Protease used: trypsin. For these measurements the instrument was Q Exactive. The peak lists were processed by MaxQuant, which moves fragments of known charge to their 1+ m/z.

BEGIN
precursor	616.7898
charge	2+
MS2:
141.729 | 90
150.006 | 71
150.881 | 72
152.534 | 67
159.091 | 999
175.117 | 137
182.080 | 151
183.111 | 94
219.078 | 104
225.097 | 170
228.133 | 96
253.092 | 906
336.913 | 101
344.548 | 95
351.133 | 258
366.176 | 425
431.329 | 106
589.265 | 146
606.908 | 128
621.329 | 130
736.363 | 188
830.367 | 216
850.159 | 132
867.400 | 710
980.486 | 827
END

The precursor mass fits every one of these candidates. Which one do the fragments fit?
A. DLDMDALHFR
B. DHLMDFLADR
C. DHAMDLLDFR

Choice B, DHLMDFLADR. Count the b and y ions that match: 1 for A, 7 for B and 3 for C.

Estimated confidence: 99%
Labelled peaks: 175.117 y1, 225.097 a2, 253.092 b2, 366.176 b3, 621.329 y5, 736.363 y6, 867.400 y7, 980.486 y8